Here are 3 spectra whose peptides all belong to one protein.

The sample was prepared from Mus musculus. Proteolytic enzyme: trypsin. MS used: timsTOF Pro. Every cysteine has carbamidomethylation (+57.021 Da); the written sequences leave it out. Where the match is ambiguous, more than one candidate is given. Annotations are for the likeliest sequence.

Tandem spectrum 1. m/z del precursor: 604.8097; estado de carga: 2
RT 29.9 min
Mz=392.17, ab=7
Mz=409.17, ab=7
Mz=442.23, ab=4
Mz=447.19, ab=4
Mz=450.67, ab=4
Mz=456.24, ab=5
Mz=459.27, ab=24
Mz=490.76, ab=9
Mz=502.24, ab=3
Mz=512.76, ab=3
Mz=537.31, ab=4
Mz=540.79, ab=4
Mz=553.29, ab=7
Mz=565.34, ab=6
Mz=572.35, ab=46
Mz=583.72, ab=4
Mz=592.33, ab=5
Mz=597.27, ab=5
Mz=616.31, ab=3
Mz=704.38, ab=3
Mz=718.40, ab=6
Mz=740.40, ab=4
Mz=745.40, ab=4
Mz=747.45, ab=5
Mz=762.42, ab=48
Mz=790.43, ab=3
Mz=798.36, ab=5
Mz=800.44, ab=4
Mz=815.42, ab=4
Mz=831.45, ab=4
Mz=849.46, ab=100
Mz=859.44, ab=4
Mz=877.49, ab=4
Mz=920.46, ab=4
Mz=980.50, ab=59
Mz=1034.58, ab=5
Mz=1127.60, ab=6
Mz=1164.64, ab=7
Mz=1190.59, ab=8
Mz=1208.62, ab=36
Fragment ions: y(4) = 459.27 | y(5) +I = 572.35 | y(6) +W[Trp->Kynurenin] = 762.42 | y(7) +S = 849.46 | y(8) +M = 980.50 | y(8)++ = 490.76 | b(4) = 447.19 | y(6)-NH3 = 745.40 | y(7)-H2O = 831.45
Putative IDs:
1. DLMSW[Trp->Kynurenin]INGIR (confidence 90%)

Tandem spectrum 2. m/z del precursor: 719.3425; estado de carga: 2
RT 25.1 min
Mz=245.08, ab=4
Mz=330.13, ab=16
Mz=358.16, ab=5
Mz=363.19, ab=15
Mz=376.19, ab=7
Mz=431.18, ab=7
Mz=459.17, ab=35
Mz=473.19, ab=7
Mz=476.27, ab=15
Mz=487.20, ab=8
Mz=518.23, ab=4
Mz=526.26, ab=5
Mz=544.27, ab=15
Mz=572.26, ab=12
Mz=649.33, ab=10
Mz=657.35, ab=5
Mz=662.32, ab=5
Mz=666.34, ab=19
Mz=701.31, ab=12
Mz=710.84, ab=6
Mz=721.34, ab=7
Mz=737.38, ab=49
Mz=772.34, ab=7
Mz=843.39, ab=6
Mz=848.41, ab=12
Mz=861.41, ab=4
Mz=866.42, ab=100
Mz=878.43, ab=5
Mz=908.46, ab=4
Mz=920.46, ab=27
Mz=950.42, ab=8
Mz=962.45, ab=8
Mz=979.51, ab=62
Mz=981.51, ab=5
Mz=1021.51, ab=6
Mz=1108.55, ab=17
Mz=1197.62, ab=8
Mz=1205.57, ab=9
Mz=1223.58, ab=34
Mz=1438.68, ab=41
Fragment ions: y(3) +SEK = 363.19 | y(4) +I = 476.27 | y(5) +W[Trp->Kynurenin] = 666.34 | y(6) +A = 737.38 | y(7) +E = 866.42 | y(8) +I = 979.51 | y(9) +E = 1108.55 | y(10) +D = 1223.58 | b(3) +DVD = 330.13 | b(4) +E = 459.17 | b(5) +I = 572.26 | b(7) +EA = 772.34 | y(5)-NH3 = 649.33 | y(7)-H2O = 848.41 | y(10)-H2O = 1205.57 | a(4) = 431.18 | int(DE) = 245.08 | int(DEI) = 358.16 | int(DEIE) = 487.20
Putative IDs:
1. DVDEIEAW[Trp->Kynurenin]ISEK (confidence 90%)

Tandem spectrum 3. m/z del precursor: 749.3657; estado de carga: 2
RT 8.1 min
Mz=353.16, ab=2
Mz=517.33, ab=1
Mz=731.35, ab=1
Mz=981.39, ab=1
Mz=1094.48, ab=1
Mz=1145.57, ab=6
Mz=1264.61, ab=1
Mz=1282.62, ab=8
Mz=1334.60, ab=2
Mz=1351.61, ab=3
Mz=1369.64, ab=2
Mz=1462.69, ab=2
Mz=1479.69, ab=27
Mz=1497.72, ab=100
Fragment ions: y(4) = 517.33 | y(10) = 1145.57 | y(11) +H = 1282.62 | b(3) +QSH = 353.16 | b(9) = 981.39 | b(10) +L = 1094.48 | b(12) +KE = 1351.61 | y(11)-H2O = 1264.61 | b(12)-NH3 = 1334.60 | precursor = 1497.72
Putative IDs:
1. QSHPESAEDLKEK (confidence 99%)

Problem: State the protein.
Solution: Spectrin alpha chain, non-erythrocytic 1 (Sptan1, P16546).